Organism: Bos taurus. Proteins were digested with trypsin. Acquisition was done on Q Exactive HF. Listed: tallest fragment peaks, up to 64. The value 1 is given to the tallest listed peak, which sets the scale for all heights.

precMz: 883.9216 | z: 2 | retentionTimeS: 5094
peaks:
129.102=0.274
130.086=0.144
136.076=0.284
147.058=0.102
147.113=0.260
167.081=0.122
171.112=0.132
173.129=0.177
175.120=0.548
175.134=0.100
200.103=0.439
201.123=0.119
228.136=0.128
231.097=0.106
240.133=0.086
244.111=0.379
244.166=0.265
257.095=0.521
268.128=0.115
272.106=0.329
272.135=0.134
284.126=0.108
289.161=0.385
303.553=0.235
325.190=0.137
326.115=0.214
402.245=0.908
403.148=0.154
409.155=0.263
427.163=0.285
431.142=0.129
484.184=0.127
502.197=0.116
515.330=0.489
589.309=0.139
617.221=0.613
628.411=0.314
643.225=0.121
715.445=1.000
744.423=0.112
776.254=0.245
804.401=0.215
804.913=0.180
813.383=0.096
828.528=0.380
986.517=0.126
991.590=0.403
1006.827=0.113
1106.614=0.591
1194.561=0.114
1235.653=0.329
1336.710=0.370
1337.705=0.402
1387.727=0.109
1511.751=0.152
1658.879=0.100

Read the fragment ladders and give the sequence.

The precursor sits at m/z 883.9216 with charge 2+, so the neutral mass is 1765.829 Da.

The y-ion series, read from the C-terminus, with a start of 19.018 (water plus a proton):
y1 175.120: +156.102 = R
y2 289.161: +114.041 = N
y3 402.245: +113.084 = L/I
y4 515.330: +113.085 = L/I
y5 628.411: +113.081 = L/I
y6 715.445: +87.034 = S
y7 828.528: +113.083 = L/I
y8 991.590: +163.062 = Y
y9 1106.614: +115.024 = D
y10 1235.653: +129.039 = E
y11 1336.710: +101.057 = T
Delta (MH+ - last y): 430.13 = residues left unassigned

b ladder as read from the N-terminus, with a proton (1.007) as the base:
b(n) 257.095: +256.088 = residues left unassigned
b(n) 431.142: +174.047 = C(+71.04)
b(n) 776.254: +345.112 = residues left unassigned

What the steps support is <256.088>C[Propionamide]TEDYLSLLLNR; they leave the rest open. I and L are not distinguished.

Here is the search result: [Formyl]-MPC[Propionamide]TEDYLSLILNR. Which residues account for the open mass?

256.088 = [Formyl]-MP (calculated 256.088)
Its calculated mass is 1765.838 Da, and the precursor gives 1765.829.

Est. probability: 85%
Peak assignments: 136.076 [imm Y], 173.129 [int. LS-CO], 175.120 [y1], 201.123 [int. LS], 228.136 [int. LN], 231.097 [int. TE], 244.111 [int. PC[Propionamide]-CO], 257.095 [b2], 272.106 [int. PC[Propionamide]], 272.135 [y2-NH3], 289.161 [y2], 402.245 [y3], 403.148 [a3], 431.142 [b3], 502.197 [int. PC[Propionamide]TE], 515.330 [y4], 617.221 [int. PC[Propionamide]TED], 628.411 [y5], 643.225 [b5-H2O], 715.445 [y6], 776.254 [b6], 804.401 [y13^2], 828.528 [y7], 991.590 [y8], 1106.614 [y9], 1235.653 [y10], 1336.710 [y11], 1337.705 [y11 M+1]